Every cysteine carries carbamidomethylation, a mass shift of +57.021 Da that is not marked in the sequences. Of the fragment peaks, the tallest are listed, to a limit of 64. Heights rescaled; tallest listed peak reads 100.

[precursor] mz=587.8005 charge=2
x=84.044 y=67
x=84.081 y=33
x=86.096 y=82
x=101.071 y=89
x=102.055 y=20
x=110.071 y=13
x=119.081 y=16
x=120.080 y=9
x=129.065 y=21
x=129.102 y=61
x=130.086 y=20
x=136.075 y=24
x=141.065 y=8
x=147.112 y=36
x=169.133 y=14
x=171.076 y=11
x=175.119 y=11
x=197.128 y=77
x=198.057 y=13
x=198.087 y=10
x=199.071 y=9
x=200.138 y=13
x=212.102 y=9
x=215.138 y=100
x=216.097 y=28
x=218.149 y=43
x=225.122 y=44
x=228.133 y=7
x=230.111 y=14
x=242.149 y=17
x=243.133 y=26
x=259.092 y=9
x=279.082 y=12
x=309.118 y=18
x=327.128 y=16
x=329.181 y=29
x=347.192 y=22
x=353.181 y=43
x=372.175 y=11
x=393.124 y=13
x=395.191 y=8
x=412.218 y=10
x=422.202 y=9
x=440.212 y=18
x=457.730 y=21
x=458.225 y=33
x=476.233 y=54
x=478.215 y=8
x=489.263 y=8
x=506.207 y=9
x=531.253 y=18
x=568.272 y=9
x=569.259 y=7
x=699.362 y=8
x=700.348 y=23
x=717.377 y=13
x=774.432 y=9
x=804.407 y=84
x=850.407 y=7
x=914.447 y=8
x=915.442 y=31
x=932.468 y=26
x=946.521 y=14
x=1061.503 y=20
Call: SQIEQLEAEK
Confidence in the match: 0.95
Modifications: none; Formula: C49H83N13O20; Calculated monoisotopic mass: 1173.5877 Da; Share of listed intensity explained: 43%; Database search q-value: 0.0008; Neutral mass: 1173.586 Da; Order not fixed by the main ion series: S1-Q2, Q5-L6, A8-E9
Assignments: E-H2O immonium 84.044, K-NH3 immonium 84.081, L/I immonium 86.096, Q immonium 101.071, E immonium 102.055, y1-H2O 129.102, y1-NH3 130.086, y1 147.112, b2-H2O 198.087, b2-NH3 199.071, b2 216.097, b3 329.181, y3 347.192, b4-H2O 440.212, b4 458.225, y4 476.233, b5-H2O 568.272, b5-NH3 569.259, b6 699.362, y6-NH3 700.348, y6 717.377

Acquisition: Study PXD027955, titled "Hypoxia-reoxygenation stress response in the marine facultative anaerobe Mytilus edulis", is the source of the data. The sample was prepared from Mytilus edulis. Sample details: material: digestive gland mitochondria; extract: phosphoprotein enrichment; treatment: normoxic control. The digesting enzyme was trypsin. MS/MS acquired on Q Exactive.